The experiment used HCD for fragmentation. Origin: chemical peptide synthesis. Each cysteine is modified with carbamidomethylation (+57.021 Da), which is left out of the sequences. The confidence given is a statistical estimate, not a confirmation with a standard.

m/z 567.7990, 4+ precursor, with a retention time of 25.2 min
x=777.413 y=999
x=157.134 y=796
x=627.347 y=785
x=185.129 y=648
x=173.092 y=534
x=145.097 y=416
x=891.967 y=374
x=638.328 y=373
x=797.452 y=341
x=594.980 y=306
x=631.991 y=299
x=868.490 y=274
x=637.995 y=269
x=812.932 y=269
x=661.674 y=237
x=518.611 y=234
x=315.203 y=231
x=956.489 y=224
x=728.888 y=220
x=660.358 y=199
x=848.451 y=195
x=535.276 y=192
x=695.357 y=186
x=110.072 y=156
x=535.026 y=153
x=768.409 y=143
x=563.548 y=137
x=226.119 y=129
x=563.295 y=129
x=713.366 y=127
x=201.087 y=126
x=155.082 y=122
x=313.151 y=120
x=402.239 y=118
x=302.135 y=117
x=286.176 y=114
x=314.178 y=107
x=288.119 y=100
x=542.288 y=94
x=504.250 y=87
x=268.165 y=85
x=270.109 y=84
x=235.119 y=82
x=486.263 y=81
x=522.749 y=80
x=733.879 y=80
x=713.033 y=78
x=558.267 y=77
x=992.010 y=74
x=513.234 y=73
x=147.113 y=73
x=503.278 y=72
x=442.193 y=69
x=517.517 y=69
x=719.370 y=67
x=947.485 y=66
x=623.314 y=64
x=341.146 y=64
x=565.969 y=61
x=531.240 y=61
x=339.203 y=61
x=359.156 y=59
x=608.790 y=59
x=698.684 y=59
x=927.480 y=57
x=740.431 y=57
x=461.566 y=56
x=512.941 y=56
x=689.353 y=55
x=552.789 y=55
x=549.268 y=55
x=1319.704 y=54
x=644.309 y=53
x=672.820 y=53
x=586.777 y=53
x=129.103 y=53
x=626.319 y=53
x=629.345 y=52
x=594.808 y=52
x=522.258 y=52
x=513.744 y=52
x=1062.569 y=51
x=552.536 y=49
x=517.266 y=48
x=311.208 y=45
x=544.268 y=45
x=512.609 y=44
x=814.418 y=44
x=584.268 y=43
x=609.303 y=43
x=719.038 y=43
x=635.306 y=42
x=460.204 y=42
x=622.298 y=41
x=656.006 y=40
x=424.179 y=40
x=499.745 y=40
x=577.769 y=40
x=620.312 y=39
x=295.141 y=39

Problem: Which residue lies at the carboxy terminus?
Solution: Lysine (K)

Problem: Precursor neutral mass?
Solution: 2267.167 Da, where the mass equals 4 times (m/z − 1.00728).

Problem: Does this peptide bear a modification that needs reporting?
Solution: No modifications to list.

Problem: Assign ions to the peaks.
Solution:
147.113	y(1)
315.203	y(3)
402.239	y(4)
627.347	y(6)
314.178	y(6)^2
740.431	y(7)
797.452	y(8)
868.490	y(9)
503.278	y(10)^2
1062.569	y(11)
1319.704	y(14)
660.358	y(14)^2
728.888	y(15)^2
777.413	y(16)^2
518.611	y(16)^3
812.932	y(17)^2
542.288	y(17)^3
848.451	y(18)^2
565.969	y(18)^3
891.967	y(19)^2
594.980	y(19)^3
956.489	y(20)^2
637.995	y(20)^3
992.010	y(21)^2
661.674	y(21)^3
695.357	y(22)^3
719.038	y(23)^3
185.129	b(2)
286.176	b(3)
129.103	y(1)-H2O
768.409	y(16)-H2O^2
947.485	y(20)-H2O^2
268.165	b(3)-H2O
339.203	b(4)-H2O
626.319	b(7)-H2O
594.808	b(13)-H2O^2
623.314	b(14)-H2O^2
157.134	a(2)
563.295	precursor-H2O^4
563.548	precursor-NH3^4
145.097	int(AT-CO)
155.082	int(AT-H2O)
173.092	int(AT)
201.087	int(AE)
226.119	int(PQ)
235.119	int(PH)
270.109	int(AES-H2O)
288.119	int(AES)
295.141	int(PQS-H2O)
302.135	int(TAE)
313.151	int(PQS)
359.156	int(AESA)
110.072	immonium H
638.328	y(20)^3 iso1
719.370	y(23)^3 iso1

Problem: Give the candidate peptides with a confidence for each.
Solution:
1) LATAESAAPHGSLGHAGLPQSPAK, probability 0.99

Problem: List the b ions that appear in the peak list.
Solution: b2 and b3.

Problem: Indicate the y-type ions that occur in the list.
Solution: y1, y3, y4, y6, y7, y8, y9, y10, y11, y14, y15, y16, y17, y18, y19, y20, y21, y22 and y23.

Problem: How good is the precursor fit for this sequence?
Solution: The error is +0.5 ppm relative to the theoretical m/z of 567.7987.

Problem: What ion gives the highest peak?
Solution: The peak at m/z 777.413 belongs to y(16)^2, i.e. the last 16 residues (PHGSLGHAGLPQSPAK), charge 2+.